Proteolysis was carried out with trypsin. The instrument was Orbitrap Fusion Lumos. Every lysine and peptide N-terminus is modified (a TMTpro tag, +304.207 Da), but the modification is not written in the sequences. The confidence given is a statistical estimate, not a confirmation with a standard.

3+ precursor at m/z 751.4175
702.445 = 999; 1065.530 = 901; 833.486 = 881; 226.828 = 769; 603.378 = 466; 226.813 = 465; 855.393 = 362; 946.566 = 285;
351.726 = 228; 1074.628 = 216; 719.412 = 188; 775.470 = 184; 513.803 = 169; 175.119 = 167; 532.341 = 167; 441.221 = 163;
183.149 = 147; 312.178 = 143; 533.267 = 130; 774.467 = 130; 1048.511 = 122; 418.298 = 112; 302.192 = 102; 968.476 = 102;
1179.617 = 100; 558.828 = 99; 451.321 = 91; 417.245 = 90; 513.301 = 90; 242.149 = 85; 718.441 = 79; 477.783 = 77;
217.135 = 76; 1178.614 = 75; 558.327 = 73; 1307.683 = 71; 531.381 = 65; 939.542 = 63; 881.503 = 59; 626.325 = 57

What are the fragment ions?
175.119 [y1+], 312.178 [y2+], 441.221 [y3+], 855.393 [y7+], 968.476 [y8+], 1065.530 [y9+], 533.267 [y9++], 1178.614 [y10+], 418.298 [b1+], 532.341 [b2+], 603.378 [b3+], 702.445 [b4+], 833.486 [b5+], 946.566 [b6+], 1074.628 [b7+], 1048.511 [y9-NH3+], 242.149 [internal IQ], 1179.617 [y10+ isotope]

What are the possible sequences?
LNAVMIQIPIGLEDQ[+0.9840]HR (confidence 99%)

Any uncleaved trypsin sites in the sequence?
No site was missed.

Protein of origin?
Elongation factor G 2 (fusA2, Q6MP77), residues 160 to 176.